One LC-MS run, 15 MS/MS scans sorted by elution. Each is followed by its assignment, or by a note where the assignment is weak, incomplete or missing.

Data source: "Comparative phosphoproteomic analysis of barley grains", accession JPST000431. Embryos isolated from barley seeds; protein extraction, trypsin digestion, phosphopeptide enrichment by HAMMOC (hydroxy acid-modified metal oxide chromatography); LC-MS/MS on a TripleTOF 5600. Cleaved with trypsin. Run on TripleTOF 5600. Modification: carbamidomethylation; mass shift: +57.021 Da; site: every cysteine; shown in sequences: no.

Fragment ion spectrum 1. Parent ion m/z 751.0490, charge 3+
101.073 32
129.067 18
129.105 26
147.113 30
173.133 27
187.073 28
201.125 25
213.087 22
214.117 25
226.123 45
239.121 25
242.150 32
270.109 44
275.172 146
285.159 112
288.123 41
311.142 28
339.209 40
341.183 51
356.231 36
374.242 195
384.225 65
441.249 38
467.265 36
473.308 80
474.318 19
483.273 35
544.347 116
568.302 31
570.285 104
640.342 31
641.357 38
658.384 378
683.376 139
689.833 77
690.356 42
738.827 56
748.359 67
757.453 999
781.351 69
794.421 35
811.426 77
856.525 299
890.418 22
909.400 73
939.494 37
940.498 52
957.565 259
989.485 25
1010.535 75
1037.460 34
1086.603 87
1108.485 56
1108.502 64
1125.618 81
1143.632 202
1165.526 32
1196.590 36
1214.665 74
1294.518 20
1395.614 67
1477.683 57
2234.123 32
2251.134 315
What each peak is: 129.067 = int(AG); 147.113 = y1; 201.125 = y2-NH3; 214.117 = int(VN); 226.123 = b2-H2O; 242.150 = int(LQ); 275.172 = y3; 356.231 = y4-H2O; 374.242 = y4; 384.225 = int(VVNA); 473.308 = y5; 544.347 = y6; 570.285 = b6-H3PO4; 641.357 = y7-NH3; 658.384 = y7; 683.376 = b7-H3PO4; 738.827 = b14-H2O 2+; 757.453 = y8; 781.351 = b7; 811.426 = b8-H3PO4; 856.525 = y9; 909.400 = b8; 939.494 = b9-H3PO4; 957.565 = y10; 1010.535 = b10-H3PO4; 1037.460 = b9; 1086.603 = y11; 1108.502 = b10; 1125.618 = y12-H2O; 1143.632 = y12; 1165.526 = b11; 1196.590 = b12-H3PO4; 1214.665 = y13; 1395.614 = b13; 1477.683 = b14-NH3; 2251.134 = precursor
Best candidate: DKTGS[Phospho]VLQQAGETVVNAVVGAK (80%); DKT[Phospho]GSVLQQAGETVVNAVVGAK (20%)
The peaks do not settle the modification site.

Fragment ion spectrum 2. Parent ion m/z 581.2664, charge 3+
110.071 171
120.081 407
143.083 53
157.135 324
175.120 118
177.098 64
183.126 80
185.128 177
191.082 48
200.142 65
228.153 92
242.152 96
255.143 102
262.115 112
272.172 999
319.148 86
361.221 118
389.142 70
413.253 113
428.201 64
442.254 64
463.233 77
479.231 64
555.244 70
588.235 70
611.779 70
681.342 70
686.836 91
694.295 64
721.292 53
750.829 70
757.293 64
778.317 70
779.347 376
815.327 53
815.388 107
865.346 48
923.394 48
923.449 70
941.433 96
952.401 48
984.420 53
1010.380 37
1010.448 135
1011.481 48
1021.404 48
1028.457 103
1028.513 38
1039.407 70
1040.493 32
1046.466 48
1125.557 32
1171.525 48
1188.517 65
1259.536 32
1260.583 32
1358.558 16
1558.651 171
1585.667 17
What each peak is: 110.071 = imm. H; 120.081 = imm. F; 157.135 = a2; 175.120 = y1; 185.128 = b2; 242.152 = b3; 255.143 = y2-NH3; 272.172 = y2; 686.836 = b14-H3PO4 2+; 750.829 = y13 2+; 778.317 = y6; 779.347 = y14 2+; 865.346 = y7; 941.433 = y9-H3PO4; 952.401 = y8; 1021.404 = y9-H2O; 1028.457 = y10-H3PO4; 1039.407 = y9
Best candidate: LAGFNLSSSSHTST[Phospho]PR (60%); LAGFNLSSSSHTS[Phospho]TPR (20%); LAGFNLSSSSHT[Phospho]STPR (10%)
The peaks do not settle the modification site.

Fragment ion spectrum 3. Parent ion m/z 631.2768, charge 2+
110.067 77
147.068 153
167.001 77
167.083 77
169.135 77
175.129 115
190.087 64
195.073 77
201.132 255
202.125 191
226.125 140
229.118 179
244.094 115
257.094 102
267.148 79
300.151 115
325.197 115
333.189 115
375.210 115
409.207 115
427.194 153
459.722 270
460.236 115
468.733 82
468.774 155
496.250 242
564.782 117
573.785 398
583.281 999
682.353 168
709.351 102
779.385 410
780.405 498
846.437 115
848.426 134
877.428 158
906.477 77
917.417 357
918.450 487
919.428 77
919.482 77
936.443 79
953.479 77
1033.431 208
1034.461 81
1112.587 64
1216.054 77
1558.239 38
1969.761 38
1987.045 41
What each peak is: 229.118 = b2; 496.250 = y4; 583.281 = y5; 682.353 = y6; 848.426 = y8-H3PO4; 1033.431 = y9
Best candidate: DLSS[Phospho]PVSSSFR (95%); DLS[Phospho]SPVSSSFR (5%)
The peaks do not settle the modification site.
PTMs: phosphorylation on S4 | Error: +0.2 ppm

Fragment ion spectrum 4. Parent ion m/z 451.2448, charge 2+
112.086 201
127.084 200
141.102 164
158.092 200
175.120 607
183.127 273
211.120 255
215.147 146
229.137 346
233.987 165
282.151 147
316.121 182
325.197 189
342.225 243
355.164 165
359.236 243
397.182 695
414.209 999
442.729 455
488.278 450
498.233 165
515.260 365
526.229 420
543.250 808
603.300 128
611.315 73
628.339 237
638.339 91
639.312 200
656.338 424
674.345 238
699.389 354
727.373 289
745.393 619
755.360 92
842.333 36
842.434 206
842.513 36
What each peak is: 112.086 = imm. R-NH3; 158.092 = y1-NH3; 175.120 = y1; 211.120 = b2-NH3; 282.151 = b3-NH3; 359.236 = y3; 397.182 = b4-NH3; 414.209 = b4; 442.729 = precursor-NH3 2+; 488.278 = y4; 515.260 = a5; 526.229 = b5-NH3; 543.250 = b5; 603.300 = y5; 628.339 = a6; 639.312 = b6-NH3; 656.338 = b6; 674.345 = y6; 727.373 = b7; 745.393 = y7
Best candidate: RAADEIAR (99%)
PTMs: none | Error: -3.0 ppm

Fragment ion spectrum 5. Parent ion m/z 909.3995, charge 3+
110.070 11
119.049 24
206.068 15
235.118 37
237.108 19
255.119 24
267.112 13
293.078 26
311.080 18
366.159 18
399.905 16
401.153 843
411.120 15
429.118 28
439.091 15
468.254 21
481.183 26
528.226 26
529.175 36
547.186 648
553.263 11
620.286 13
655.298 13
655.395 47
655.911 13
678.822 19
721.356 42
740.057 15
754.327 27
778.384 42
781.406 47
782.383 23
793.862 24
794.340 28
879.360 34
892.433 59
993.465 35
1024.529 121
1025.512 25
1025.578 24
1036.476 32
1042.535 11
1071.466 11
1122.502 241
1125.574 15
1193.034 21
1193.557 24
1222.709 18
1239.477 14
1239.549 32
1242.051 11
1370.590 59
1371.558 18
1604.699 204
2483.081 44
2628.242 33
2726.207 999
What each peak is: 110.070 = imm. H; 366.159 = int(PHM); 620.286 = y11 2+; 678.822 = b12 2+; 721.356 = y6; 754.327 = y13 2+; 778.384 = y7; 794.340 = y14-NH3 2+; 892.433 = y8; 993.465 = y9; 1024.529 = b10-H3PO4; 1036.476 = y18 2+; 1122.502 = b10; 1193.034 = y21-H3PO4 2+; 1239.549 = y11; 1242.051 = y21 2+; 1370.590 = y12; 1604.699 = y14; 2483.081 = y21; 2726.207 = precursor
Best candidate: SGVPFS[Phospho]PVRDPHMDMTNGPATNYR (80%); S[Phospho]GVPFSPVRDPHMDMTNGPATNYR (10%)
The peaks do not settle the modification site.

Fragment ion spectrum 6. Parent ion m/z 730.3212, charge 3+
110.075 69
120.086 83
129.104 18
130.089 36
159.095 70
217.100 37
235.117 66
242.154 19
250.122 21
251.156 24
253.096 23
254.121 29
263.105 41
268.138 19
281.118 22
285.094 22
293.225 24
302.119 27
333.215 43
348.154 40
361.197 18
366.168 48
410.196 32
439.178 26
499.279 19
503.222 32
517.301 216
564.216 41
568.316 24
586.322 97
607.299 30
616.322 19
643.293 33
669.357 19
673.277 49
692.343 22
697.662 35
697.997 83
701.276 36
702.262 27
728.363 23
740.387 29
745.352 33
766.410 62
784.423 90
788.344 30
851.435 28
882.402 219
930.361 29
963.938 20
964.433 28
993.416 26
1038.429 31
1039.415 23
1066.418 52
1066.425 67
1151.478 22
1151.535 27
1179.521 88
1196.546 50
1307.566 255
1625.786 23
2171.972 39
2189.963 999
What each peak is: 129.104 = y1-H2O; 130.089 = y1-NH3; 159.095 = imm. W; 263.105 = b2; 333.215 = y3; 439.178 = int(WDH); 503.222 = int(HPMH); 517.301 = y5; 564.216 = b4; 586.322 = y6-H3PO4; 673.277 = a5; 697.662 = precursor-H3PO4 3+; 697.997 = precursor-H3PO4 3+ M+1; 701.276 = b5; 784.423 = y8-H3PO4; 882.402 = y8; 963.938 = y16 2+; 964.433 = y16 2+ M+1; 1038.429 = a8; 1066.418 = b8; 1179.521 = b9; 1307.566 = b10; 1625.786 = y14
Best candidate: FDWDHPMHLQPTS[Phospho]PSSVK (95%)
PTMs: phosphorylation on S13 | Error: -1.4 ppm

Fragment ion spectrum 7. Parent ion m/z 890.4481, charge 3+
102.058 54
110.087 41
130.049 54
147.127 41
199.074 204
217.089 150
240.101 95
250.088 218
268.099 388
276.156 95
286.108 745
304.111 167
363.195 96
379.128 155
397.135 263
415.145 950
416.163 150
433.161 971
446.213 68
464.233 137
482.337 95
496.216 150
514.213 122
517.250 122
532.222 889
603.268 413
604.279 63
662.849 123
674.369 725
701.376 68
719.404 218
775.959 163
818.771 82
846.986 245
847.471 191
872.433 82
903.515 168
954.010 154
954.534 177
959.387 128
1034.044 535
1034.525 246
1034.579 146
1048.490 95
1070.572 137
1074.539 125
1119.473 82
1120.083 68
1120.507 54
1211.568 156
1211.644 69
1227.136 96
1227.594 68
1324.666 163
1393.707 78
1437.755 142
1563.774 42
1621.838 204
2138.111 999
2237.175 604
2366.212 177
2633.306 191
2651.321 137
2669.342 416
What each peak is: 130.049 = b1; 199.074 = b2-H2O; 276.156 = y2; 286.108 = b3-H2O; 304.111 = b3; 415.145 = b4-H2O; 433.161 = b4; 464.233 = y4; 514.213 = b5-H2O; 532.222 = b5; 603.268 = b6; 662.849 = y12 2+; 674.369 = y6; 903.515 = y17 2+; 954.010 = y18 2+; 1034.044 = y19 2+; 1074.539 = y10; 1211.568 = y11; 1227.136 = y23 2+; 1324.666 = y12; 1437.755 = y13; 2138.111 = y20; 2237.175 = y21; 2366.212 = y22; 2669.342 = precursor
Best candidate: [Acetyl]-SSSEVACTLAALILHDDGIPITSEK (99%)
PTMs: acetylation on the N-terminus | Error: -1.5 ppm

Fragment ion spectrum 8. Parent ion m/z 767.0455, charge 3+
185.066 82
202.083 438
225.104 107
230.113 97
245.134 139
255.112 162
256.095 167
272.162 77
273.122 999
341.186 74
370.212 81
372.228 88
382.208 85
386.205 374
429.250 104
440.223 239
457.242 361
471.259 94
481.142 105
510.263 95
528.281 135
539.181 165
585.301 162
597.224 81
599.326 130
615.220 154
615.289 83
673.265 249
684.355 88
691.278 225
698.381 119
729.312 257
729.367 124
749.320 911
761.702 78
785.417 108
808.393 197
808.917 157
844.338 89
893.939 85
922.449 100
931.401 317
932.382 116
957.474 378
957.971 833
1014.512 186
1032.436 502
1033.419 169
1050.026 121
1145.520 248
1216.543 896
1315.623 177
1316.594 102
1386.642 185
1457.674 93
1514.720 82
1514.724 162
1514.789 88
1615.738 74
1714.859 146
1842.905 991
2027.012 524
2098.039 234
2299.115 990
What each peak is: 202.083 = b2; 230.113 = int(TGA); 255.112 = b3-H2O; 256.095 = b3-NH3; 272.162 = int(SAL); 273.122 = b3; 386.205 = b4; 429.250 = a5; 457.242 = b5; 585.301 = b7; 615.289 = y5; 684.355 = b8; 785.417 = b9; 808.393 = y16 2+; 844.338 = y7; 931.401 = y8; 957.474 = y20 2+; 957.971 = y20 2+ M+1; 1032.436 = y9; 1145.520 = y10; 1216.543 = y11; 1315.623 = y12; 1386.642 = y13; 1457.674 = y14; 1514.720 = y15; 1615.738 = y16; 1714.859 = y17; 1842.905 = y19; 2027.012 = y21; 2098.039 = y22
Best candidate: NSALAGAVTGAAVALTSDNSSHER (99%)
PTMs: none | Error: -2.3 ppm

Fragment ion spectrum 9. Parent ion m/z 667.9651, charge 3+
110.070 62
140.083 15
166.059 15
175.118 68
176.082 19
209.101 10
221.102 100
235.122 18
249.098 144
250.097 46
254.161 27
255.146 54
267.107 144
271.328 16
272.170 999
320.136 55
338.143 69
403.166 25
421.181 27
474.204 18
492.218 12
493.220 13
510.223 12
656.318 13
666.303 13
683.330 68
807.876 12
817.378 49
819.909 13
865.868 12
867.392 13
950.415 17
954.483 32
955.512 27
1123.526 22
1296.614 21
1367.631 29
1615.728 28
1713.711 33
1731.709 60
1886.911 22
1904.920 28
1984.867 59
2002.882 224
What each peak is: 110.070 = imm. H; 175.118 = y1; 209.101 = int(HA); 235.122 = y4-NH3 2+; 249.098 = b2-H2O; 254.161 = y2-H2O; 255.146 = y2-NH3; 267.107 = b2; 272.170 = y2; 320.136 = b3-H2O; 338.143 = b3; 421.181 = b4-H2O; 492.218 = b5-H2O; 510.223 = b5
Best candidate: EHATAASY[Phospho]HPTAGAAVDPR (45%); EHATAAS[Phospho]YHPTAGAAVDPR (40%); something else (15%)
The peaks do not settle the modification site.

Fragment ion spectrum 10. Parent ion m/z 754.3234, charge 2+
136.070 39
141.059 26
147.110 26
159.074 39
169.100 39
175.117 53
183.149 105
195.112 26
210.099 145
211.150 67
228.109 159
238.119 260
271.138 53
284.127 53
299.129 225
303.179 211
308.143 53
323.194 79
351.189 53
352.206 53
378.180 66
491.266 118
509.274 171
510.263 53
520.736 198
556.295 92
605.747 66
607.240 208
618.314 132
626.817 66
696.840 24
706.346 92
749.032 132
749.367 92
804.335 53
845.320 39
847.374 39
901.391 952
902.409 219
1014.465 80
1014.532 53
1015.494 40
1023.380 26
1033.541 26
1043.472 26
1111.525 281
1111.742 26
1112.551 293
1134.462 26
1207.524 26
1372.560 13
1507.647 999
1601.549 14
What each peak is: 159.074 = b2; 175.117 = y1; 299.129 = b4-H3PO4; 303.179 = y2; 509.274 = b6-H3PO4; 607.240 = b6; 804.335 = y7; 901.391 = y8; 1014.465 = y9; 1111.525 = y10
Best candidate: ASS[Phospho]APIPADEADQR (95%)
PTMs: phosphorylation on S3 | Error: -1.9 ppm

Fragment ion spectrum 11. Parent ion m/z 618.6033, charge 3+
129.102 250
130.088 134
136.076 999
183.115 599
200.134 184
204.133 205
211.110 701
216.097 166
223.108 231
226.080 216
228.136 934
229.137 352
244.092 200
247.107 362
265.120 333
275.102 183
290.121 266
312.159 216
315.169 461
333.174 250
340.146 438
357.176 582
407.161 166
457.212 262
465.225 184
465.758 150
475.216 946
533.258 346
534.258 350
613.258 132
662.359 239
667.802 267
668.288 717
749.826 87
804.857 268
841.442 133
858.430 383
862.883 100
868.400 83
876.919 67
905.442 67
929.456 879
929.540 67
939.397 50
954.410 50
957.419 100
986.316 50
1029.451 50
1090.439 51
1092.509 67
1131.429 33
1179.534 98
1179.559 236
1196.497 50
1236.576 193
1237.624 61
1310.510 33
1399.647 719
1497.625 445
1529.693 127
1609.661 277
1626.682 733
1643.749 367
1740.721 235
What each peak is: 129.102 = y1-H2O; 130.088 = y1-NH3; 136.076 = imm. Y; 204.133 = y2; 211.110 = b2-NH3; 216.097 = int(NE-CO); 226.080 = int(NE-H2O); 228.136 = b2; 229.137 = b2 M+1; 244.092 = int(NE); 315.169 = y3-H2O; 333.174 = y3; 340.146 = b3-NH3; 357.176 = b3; 533.258 = y5; 858.430 = y8-H3PO4; 929.456 = y9-H3PO4; 939.397 = y8-NH3; 1179.559 = y11-H3PO4; 1236.576 = y12-H3PO4; 1399.647 = y13-H3PO4; 1497.625 = y13; 1609.661 = y14-NH3; 1626.682 = y14; 1740.721 = y15
Best candidate: LNEYGSYAS[Phospho]QKAEEGK (98%)
PTMs: phosphorylation on S9 | Error: +0.0 ppm

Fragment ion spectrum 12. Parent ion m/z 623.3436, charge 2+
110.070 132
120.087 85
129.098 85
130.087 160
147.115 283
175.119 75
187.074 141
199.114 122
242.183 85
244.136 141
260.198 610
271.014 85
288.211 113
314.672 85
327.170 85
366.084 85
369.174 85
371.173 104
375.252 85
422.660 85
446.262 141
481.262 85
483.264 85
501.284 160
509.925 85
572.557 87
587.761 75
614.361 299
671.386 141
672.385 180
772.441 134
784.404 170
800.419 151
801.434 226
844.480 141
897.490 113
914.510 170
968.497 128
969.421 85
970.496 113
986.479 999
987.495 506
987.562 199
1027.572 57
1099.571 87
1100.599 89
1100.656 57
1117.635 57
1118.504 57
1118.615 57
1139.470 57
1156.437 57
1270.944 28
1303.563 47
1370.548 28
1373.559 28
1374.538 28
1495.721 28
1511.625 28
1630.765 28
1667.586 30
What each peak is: 130.087 = y1-NH3; 147.115 = y1; 244.136 = b2; 260.198 = y2; 446.262 = y4; 483.264 = b5-H2O; 501.284 = b5; 614.361 = b6; 671.386 = b7; 800.419 = b8; 968.497 = b10-H2O; 986.479 = b10; 1099.571 = b11
Best candidate: RSVGTLGEADLK (99%)
PTMs: none | Error: +0.1 ppm

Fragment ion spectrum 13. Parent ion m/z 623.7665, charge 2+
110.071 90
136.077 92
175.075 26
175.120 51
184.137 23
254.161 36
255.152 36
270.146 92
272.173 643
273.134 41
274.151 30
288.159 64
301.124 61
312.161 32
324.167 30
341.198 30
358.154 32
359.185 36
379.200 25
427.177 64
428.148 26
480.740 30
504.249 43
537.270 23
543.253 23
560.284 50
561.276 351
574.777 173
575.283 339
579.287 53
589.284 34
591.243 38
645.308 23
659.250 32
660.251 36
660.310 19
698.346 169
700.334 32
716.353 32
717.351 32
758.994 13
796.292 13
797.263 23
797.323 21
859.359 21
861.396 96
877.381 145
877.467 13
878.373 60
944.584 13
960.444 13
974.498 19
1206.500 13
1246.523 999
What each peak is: 110.071 = imm. H; 136.077 = imm. Y; 175.075 = b2; 175.120 = y1; 254.161 = y2-H2O; 255.152 = y2-NH3; 270.146 = b3-H2O; 272.173 = y2; 288.159 = b3; 341.198 = y3-H3PO4; 358.154 = int(YHG); 504.249 = y4-H3PO4; 561.276 = y5-H3PO4; 574.777 = precursor-H3PO4 2+; 645.308 = b6; 659.250 = y5; 698.346 = y6-H3PO4; 861.396 = y7-H3PO4; 877.381 = b8-H3PO4; 974.498 = y8-H3PO4
Best candidate: SSLYHGYS[Phospho]PR (99%)
PTMs: phosphorylation on S8 | Error: +0.4 ppm

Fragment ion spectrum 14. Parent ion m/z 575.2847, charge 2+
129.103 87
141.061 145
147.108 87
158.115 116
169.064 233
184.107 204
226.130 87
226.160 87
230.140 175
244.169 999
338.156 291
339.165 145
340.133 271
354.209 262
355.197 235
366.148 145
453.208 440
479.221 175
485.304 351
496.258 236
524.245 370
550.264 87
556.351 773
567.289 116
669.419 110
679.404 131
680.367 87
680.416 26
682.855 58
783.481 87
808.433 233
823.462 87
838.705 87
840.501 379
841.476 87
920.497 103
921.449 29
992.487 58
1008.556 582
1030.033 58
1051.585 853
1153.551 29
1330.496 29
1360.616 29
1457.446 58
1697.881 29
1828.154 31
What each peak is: 129.103 = y1-H2O; 244.169 = y2; 355.197 = y3-NH3; 485.304 = y4; 496.258 = b6-H3PO4; 556.351 = y5; 567.289 = b7-H3PO4; 680.367 = b8-H3PO4; 783.481 = y7; 808.433 = b9-H3PO4; 823.462 = y8-NH3; 840.501 = y8
Best candidate: AS[Phospho]AGNLALQPK (99%)
PTMs: phosphorylation on S2 | Error: -3.7 ppm

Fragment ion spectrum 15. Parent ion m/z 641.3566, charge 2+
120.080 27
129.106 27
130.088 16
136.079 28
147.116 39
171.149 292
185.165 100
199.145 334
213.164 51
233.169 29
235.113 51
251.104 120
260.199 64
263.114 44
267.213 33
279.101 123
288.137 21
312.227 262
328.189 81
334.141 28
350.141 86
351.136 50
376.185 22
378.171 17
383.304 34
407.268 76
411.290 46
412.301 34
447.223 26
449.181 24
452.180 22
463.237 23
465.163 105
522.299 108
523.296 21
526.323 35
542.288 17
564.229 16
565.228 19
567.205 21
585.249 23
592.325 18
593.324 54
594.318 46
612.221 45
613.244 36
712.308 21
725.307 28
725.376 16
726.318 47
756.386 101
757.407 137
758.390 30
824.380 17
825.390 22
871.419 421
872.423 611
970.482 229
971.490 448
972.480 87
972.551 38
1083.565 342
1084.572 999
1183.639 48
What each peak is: 120.080 = imm. F; 130.088 = y1-NH3; 147.116 = y1; 171.149 = a2; 199.145 = b2; 260.199 = y2; 312.227 = b3; 328.189 = int(LVD); 334.141 = int(ADF); 376.185 = int(DFL); 407.268 = y3; 411.290 = b4; 447.223 = int(ADFL); 465.163 = int(DYAD); 522.299 = y4; 526.323 = b5; 542.288 = y9 2+; 593.324 = y5; 756.386 = y6; 871.419 = y7; 970.482 = y8; 1083.565 = y9
Best candidate: VVLVDYADFLK (99%)
PTMs: none | Error: -2.3 ppm